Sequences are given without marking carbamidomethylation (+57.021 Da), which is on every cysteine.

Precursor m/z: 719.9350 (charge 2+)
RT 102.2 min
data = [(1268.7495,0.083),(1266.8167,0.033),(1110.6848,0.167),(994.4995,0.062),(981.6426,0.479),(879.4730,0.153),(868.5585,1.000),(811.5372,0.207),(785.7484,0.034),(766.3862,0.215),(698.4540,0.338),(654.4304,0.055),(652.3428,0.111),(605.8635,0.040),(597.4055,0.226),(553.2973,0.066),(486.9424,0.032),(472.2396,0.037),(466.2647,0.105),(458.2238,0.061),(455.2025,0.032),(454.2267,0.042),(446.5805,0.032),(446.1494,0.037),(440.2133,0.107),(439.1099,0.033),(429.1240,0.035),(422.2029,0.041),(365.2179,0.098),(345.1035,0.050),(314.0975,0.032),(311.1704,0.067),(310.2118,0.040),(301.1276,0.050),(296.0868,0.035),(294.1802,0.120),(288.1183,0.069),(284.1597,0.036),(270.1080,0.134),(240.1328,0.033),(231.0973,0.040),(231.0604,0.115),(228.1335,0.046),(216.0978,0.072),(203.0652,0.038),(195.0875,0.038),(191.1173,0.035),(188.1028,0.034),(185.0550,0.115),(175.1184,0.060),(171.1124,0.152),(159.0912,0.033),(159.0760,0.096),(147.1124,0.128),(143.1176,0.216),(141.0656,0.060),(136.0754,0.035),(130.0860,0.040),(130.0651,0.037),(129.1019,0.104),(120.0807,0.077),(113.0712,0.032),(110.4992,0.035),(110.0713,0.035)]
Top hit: AVGTELGITPVIIR, probability 99%
Modified residues: none | Molecular formula: C65H115N17O19 | Calculated monoisotopic mass: 1437.8555 Da | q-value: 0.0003 | Protein: Aminopeptidase like 1 (NPEPL1, A0A671YI76) | Taxon: Sparus aurata
Identified fragments: {"868.5585": "y8", "981.6426": "y9", "698.4540": "y6", "597.4055": "y5", "143.1176": "a2", "811.5372": "y7", "1110.6848": "y10", "171.1124": "b2", "270.1080": "internal-GTE-18", "440.2133": "b5-18", "159.0760": "internal-GT", "1268.7495": "y12", "288.1183": "internal-GTE", "311.1704": "b4-18", "553.2973": "b6-18", "458.2238": "b5", "141.0656": "internal-GT-18", "175.1184": "y1", "228.1335": "b3", "231.0973": "internal-TE", "310.2118": "internal-PVI"}
Likely interfering peptide: DDNTDINWTAFK/2 at m/z 720.32, with y1 147.1124, b2 231.0604, y2 294.1802, b3 345.1035, y3 365.2179, b4 446.1494, y4 466.2647, y5 652.3428, y6 766.3862, y7 879.4730, y8 994.4995

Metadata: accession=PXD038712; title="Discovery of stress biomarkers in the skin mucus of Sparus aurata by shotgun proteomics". The sample was prepared from Sparus aurata. Experimental condition: material: skin mucus; treatment: hypoxia. Protease for the digest: trypsin. Data were collected on Q Exactive.